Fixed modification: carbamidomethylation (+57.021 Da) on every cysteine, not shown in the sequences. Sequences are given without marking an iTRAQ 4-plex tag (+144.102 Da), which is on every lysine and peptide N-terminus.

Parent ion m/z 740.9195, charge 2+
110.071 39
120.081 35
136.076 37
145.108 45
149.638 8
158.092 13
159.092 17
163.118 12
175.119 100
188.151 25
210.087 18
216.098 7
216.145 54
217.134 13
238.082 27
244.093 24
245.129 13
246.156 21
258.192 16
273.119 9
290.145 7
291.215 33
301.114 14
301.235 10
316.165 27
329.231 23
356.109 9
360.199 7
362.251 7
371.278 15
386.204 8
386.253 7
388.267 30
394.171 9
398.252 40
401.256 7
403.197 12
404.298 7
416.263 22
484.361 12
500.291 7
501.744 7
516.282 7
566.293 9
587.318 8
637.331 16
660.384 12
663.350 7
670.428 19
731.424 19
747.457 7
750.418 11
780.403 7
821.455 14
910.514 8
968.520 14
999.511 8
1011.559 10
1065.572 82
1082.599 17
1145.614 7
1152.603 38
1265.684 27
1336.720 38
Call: ALSPFAIAYLDR, secure
Monoisotopic mass: 1479.8207 Da
Explained intensity: 62%
Precursor neutral mass: 1479.824 Da
Residues the ladder does not order: Y9-L10
Peak labels: y1 175.12, y2 290.15, y4 566.29, y5 637.33, y6 750.42, y7 821.46, y8 968.52, y9 1065.57, y10 1152.60, y11 1265.68, b1 216.15, b2 329.23, b3 416.26, b5 660.38, b6 731.42, y1-NH3 158.09, y2-NH3 273.12, y3-NH3 386.20, b3-H2O 398.25, a1 188.15, a2 301.24, a3 388.27, internal-PF-CO 217.13, internal-PF 245.13, internal-PFA 316.17, internal-SPFA 403.20, internal-PFAIAY 663.35, imm. F 120.08, imm. Y 136.08, tag ion 145.11

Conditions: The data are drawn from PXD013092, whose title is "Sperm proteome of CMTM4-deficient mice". Sample: Mus musculus. Sample conditions: material: sperm; itraq mix: Cmtm4 knockout and wild type. The digest was prepared with trypsin. For these measurements the instrument was Q Exactive.